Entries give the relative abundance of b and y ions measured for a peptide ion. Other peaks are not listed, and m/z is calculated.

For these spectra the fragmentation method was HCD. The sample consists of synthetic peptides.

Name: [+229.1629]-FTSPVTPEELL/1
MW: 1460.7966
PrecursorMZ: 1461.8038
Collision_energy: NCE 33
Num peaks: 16
374.229 1 y3
377.239 28 b1
478.286 35 b2
565.318 77 b3
600.324 21 y5
662.371 4 b4
701.372 7 y6
761.440 75 b5
800.440 1 y7
862.487 100 b6
897.493 8 y8
959.540 1 b7
984.525 2 y9
1088.583 12 b8
1217.625 23 b9
1330.709 11 b10

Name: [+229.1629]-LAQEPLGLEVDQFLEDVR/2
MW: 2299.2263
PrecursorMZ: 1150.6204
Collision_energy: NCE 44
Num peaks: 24
175.119 36 y1
274.187 100 y2
343.254 52 b1
389.214 9 y3
414.291 42 b2
518.257 2 y4
542.350 34 b3
631.341 3 y5
671.393 27 b4
768.445 6 b5
778.409 3 y6
881.529 6 b6
906.468 18 y7
938.551 11 b7
1021.495 2 y8
1051.635 4 b8
1120.563 3 y9
1180.677 3 b9
1249.606 2 y10
1362.690 1 y11
1394.773 1 b11
1419.711 2 y12
1532.796 1 y13
1629.848 4 y14

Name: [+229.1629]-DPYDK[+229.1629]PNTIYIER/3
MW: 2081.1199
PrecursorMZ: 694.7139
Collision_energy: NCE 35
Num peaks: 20
175.119 17 y1
304.162 1 y2
345.197 32 b1
417.246 1 y3
539.303 11 b5 2+
580.309 3 y4
605.313 1 b3
644.851 3 b7 2+
681.901 37 y9 2+
693.393 1 y5
695.374 100 b8 2+
720.340 20 b4
739.414 2 y10 2+
751.916 8 b9 2+
794.441 2 y6
833.448 8 b10 2+
869.472 29 y12 2+
889.990 2 b11 2+
954.511 5 b12 2+
1005.536 6 y8

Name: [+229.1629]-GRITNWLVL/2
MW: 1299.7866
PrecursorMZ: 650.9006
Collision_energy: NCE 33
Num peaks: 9
132.102 2 y1
231.170 10 y2
386.237 5 b5 2+
479.277 30 b6 2+
535.819 100 b7 2+
585.353 93 b8 2+
771.467 2 b5
957.547 5 b6
1070.631 8 b7

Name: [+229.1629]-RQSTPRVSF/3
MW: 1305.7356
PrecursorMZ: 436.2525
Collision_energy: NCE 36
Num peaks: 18
166.086 43 y1
193.639 17 b1 2+
253.118 22 y2
257.669 6 b2 2+
301.185 5 b3 2+
303.174 3 y5 2+
351.708 34 b4 2+
353.698 2 y6 2+
386.271 18 b1
400.235 3 b5 2+
478.285 3 b6 2+
508.288 8 y4
605.341 100 y5
702.410 3 b4
706.388 13 y6
793.420 17 y7
799.462 3 b5
921.479 11 y8

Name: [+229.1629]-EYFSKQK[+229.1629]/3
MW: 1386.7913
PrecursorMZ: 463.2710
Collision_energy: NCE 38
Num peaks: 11
316.718 4 y3 2+
359.213 24 b1
376.276 100 y1
504.334 63 y2
506.769 4 b6 2+
522.276 44 b2
632.429 7 y3
669.345 29 b3
719.461 5 y4
756.377 19 b4
884.472 5 b5

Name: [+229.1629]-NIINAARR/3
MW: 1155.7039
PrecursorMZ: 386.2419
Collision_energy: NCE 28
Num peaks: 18
175.119 100 y1
201.632 2 y3 2+
237.151 18 y4 2+
294.172 8 y5 2+
331.220 4 y2
344.213 63 b1
350.714 5 y6 2+
402.257 4 y3
407.256 9 y7 2+
457.297 99 b2
473.294 6 y4
491.803 8 b7 2+
570.381 10 b3
587.337 15 y5
684.424 10 b4
700.421 3 y6
755.461 4 b5
826.498 3 b6